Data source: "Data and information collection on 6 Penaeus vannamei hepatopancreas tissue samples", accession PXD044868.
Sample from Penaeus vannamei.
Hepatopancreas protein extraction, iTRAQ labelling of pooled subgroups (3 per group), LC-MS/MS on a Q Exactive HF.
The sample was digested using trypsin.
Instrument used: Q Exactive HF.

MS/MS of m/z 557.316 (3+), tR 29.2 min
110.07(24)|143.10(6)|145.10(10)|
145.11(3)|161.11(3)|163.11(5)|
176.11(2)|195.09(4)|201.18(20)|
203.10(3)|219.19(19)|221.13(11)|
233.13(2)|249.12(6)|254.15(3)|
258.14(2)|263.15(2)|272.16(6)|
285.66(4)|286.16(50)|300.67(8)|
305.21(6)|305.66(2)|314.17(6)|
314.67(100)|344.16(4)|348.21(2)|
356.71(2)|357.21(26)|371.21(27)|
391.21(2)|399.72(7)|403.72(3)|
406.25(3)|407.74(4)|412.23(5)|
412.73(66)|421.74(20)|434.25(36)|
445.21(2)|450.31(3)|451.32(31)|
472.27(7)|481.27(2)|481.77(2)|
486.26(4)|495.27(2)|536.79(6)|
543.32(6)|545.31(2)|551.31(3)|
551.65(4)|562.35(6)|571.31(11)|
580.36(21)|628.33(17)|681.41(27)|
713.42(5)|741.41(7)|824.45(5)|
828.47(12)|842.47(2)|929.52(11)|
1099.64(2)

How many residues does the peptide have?
9 amino acid residues.

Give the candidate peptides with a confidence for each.
(itraq8)-EHGLTFTEK(itraq8)
How sure: 99%

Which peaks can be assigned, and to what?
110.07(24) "imm. H"|143.10(6) "none"|145.10(10) "none"|
145.11(3) "none"|161.11(3) "none"|163.11(5) "none"|
176.11(2) "none"|195.09(4) "HG internal"|201.18(20) "none"|
203.10(3) "none"|219.19(19) "none"|221.13(11) "TF-CO internal"|
233.13(2) "none"|249.12(6) "TF internal"|254.15(3) "GLT-H2O internal"|
258.14(2) "none"|263.15(2) "none"|272.16(6) "GLT internal"|
285.66(4) "none"|286.16(50) "b2++"|300.67(8) "none"|
305.21(6) "intact tag"|305.66(2) "b3-H2O++"|314.17(6) "none"|
314.67(100) "b3++"|344.16(4) "none"|348.21(2) "none"|
356.71(2) "none"|357.21(26) "none"|371.21(27) "b4++"|
391.21(2) "none"|399.72(7) "none"|403.72(3) "none"|
406.25(3) "none"|407.74(4) "none"|412.23(5) "none"|
412.73(66) "b5-H2O++"|421.74(20) "b5++"|434.25(36) "b1+"|
445.21(2) "none"|450.31(3) "none"|451.32(31) "y1+"|
472.27(7) "none"|481.27(2) "none"|481.77(2) "none"|
486.26(4) "b6-H2O++"|495.27(2) "b6++"|536.79(6) "b7-H2O++"|
543.32(6) "a2+"|545.31(2) "none"|551.31(3) "precursor-H2O+++"|
551.65(4) "precursor-H2O+++ 13C"|562.35(6) "y2-H2O+"|571.31(11) "b2+"|
580.36(21) "y2+"|628.33(17) "b3+"|681.41(27) "y3+"|
713.42(5) "a4+"|741.41(7) "b4+"|824.45(5) "b5-H2O+"|
828.47(12) "y4+"|842.47(2) "b5+"|929.52(11) "y5+"|
1099.64(2) "none"

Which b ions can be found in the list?
b1, b2, b3, b4, b5 and b6.